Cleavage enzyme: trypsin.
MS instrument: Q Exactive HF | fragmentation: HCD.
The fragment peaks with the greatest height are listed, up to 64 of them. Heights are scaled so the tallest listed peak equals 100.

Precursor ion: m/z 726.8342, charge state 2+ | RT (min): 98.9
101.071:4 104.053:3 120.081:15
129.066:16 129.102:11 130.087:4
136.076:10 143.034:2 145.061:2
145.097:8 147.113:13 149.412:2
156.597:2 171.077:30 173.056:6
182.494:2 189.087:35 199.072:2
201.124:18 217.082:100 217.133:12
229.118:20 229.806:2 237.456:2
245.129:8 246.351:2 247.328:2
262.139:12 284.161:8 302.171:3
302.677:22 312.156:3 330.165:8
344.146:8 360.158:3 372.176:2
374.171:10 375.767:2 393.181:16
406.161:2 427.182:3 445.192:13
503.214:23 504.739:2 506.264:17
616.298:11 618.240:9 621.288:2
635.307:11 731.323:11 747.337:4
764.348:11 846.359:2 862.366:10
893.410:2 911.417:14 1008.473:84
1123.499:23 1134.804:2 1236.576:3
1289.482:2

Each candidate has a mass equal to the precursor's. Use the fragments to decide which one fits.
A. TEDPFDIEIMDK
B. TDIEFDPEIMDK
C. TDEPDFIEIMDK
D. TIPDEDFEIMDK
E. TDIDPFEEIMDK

Option: E; peptide: TDIDPFEEIMDK. Per candidate, the matched b and y ions number 5 for A, 9 for B, 7 for C, 5 for D and 14 for E.

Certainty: confident, 99%
Fragment assignments: 104.053 = M immonium, 120.081 = F immonium, 129.102 = y1-H2O, 130.087 = y1-NH3, 147.113 = y1, 189.087 = a2, 199.072 = b2-H2O, 201.124 = int. DI-CO, 217.082 = b2, 217.133 = int. PF-CO, 229.118 = int. DI, 245.129 = int. PF, 262.139 = y2, 302.171 = a3, 312.156 = b3-H2O, 330.165 = b3, 344.146 = int. DID, 360.158 = int. DPF, 372.176 = int. EEI, 374.171 = int. PFE, 393.181 = y3, 406.161 = int. FEE, 427.182 = b4-H2O, 445.192 = b4, 503.214 = int. PFEE, 504.739 = y8^2, 506.264 = y4, 616.298 = int. PFEEI, 635.307 = y5, 747.337 = int. PFEEIM, 764.348 = y6, 893.410 = y7-H2O, 911.417 = y7, 1008.473 = y8, 1123.499 = y9, 1236.576 = y10